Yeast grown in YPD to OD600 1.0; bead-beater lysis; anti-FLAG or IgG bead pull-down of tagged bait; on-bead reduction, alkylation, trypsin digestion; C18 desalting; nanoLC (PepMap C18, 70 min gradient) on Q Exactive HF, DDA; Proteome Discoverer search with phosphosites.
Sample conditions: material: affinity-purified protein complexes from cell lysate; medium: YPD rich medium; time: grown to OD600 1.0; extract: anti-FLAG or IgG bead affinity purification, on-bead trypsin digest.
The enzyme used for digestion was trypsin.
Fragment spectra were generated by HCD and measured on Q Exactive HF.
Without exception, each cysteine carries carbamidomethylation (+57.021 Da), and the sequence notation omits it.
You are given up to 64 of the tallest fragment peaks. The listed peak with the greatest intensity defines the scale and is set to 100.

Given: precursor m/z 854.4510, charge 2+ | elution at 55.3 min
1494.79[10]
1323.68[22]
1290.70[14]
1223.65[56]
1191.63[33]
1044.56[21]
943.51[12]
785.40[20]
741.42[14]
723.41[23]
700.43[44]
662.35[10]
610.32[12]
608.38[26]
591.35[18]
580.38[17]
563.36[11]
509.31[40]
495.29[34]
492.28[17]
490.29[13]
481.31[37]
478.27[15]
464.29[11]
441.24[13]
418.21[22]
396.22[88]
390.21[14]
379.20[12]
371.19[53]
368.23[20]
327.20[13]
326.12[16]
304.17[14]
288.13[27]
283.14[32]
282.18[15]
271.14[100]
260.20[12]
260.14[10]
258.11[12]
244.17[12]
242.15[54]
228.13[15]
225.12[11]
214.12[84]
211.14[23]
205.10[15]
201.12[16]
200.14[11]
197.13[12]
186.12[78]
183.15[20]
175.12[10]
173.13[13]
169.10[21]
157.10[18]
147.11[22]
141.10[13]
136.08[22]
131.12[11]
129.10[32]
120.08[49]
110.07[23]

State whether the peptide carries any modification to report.
No, none to report.

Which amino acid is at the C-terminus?
Lysine (K)

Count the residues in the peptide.
It has 15 residues.

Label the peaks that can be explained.
mz,ion
147.11,y1+ +K
260.20,y2+ +I
490.29,y4+ +TE
700.43,y6+ +PL
943.51,y8+ +NE
1044.56,y9+ +T
1191.63,y10+ +F
1290.70,y11+ +V
1494.79,y13+ +GF
214.12,b2+ +NV
271.14,b3+ +G
418.21,b4+ +F
129.10,y1-H2O+
186.12,a2+
390.21,a4+
304.17,internal VGF
441.24,internal EPLT
120.08,Imm-F

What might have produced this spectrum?
NVGFVFTNEPLTEIK (secure, 99%)

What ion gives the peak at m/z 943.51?
m/z 943.51 is labelled y8+, which refers to the last 8 residues (NEPLTEIK), charge 1+.

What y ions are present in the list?
y1, y2, y4, y6, y8, y9, y10, y11 and y13.

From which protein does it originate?
Large ribosomal subunit protein uL10 (RPP0, P05317), residues 83 to 97.